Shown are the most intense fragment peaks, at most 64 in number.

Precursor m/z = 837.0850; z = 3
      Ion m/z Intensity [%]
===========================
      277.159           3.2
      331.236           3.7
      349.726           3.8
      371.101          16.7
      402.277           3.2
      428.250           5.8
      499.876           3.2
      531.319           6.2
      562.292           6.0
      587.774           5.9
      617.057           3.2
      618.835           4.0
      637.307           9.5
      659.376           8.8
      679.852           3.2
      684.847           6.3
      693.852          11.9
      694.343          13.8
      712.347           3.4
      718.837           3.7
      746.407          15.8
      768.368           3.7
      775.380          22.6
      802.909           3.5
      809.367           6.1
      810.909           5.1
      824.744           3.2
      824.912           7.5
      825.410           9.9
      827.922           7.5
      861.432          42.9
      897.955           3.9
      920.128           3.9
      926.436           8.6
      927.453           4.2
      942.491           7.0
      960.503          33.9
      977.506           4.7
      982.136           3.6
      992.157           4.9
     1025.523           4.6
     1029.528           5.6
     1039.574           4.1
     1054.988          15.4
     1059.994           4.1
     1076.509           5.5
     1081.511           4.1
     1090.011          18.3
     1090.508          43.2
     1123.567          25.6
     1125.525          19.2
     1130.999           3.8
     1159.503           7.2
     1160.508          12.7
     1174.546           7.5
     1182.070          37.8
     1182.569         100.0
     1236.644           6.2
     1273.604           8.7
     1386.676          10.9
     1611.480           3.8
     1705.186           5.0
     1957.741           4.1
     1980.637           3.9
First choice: ELDDELMKEAVLYVDSQEAALK (0.99)
Modifications: none | Mass error: +1.0 ppm | Bonds covered: 13 of 21 | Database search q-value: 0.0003 | Protein match: Ketimine reductase mu-crystallin (CRYM, Q14894) | Protein positions: 235-256 | Organism: Homo sapiens | Precursor neutral mass: 2508.233 Da | Residues whose order the peaks leave open: E1-L6, M7-A10
Peak labels:
* 331.236 = y3
* 402.277 = y4
* 531.319 = y5
* 659.376 = y6
* 746.407 = y7
* 861.432 = y8
* 960.503 = y9
* 1123.567 = y10
* 562.292 = y10^2+
* 1236.644 = y11
* 618.835 = y11^2+
* 897.955 = y16^2+
* 1174.546 = b10
* 587.774 = b10^2+
* 1273.604 = b11
* 637.307 = b11^2+
* 1386.676 = b12
* 693.852 = b12^2+
* 775.380 = b13^2+
* 824.912 = b14^2+
* 1090.011 = b19^2+
* 1125.525 = b20^2+
* 1182.070 = b21^2+
* 942.491 = y9-18
* 684.847 = b12-18^2+
* 1081.511 = b19-17^2+
* 428.250 = int. KEAV
* 825.410 = b14^2+ M+1
* 1090.508 = b19^2+ M+1
* 1182.569 = b21^2+ M+1

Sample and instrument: This sample is of Homo sapiens origin. The sample: material: cerebral cortex; time: adult. The digestion used trypsin. Acquired on LTQ Orbitrap Velos with CID.